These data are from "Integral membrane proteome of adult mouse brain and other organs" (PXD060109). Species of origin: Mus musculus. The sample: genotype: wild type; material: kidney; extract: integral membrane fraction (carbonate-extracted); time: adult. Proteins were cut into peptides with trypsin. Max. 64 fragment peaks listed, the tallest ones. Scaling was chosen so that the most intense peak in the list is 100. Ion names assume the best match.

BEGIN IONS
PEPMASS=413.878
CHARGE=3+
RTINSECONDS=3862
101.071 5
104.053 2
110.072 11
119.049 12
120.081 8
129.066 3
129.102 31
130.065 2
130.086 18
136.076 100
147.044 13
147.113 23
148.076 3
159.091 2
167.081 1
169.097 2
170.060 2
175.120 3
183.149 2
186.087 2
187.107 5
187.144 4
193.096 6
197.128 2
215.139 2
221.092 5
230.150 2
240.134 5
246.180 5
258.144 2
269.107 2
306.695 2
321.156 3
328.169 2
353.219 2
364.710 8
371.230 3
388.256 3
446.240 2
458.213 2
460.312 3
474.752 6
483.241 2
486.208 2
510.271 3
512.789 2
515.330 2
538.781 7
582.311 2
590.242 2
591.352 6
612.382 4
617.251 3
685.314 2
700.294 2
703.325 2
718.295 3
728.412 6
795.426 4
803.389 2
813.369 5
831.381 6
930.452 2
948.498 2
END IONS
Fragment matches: internal GA-CO (101.071), imm(M) (104.053), imm(H) (110.072), internal GA (129.066), y1-H2O (129.102), y1-NH3 (130.086), imm(Y) (136.076), y1 (147.113), internal GAG (186.087), internal TL-CO (187.144), a2 (193.096), internal TL-H2O (197.128), internal TL (215.139), b2 (221.092), y2 (246.180), internal HM (269.107), y6^2 (364.710), y7^2 (446.240), y4 (460.312), y8^2 (474.752), internal HMTL (483.241), y9^2 (510.271), y10^2 (538.781), y5 (591.352), y6 (728.412), y8 (948.498)
First choice: YGAGYHMTLVK
Est. probability: 0.99
Calculated monoisotopic mass: 1238.6118 Da
Matched intensity: 68%
Bond coverage: 9 of 10
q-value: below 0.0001
Taxon: Mus musculus
Neutral mass: 1238.612 Da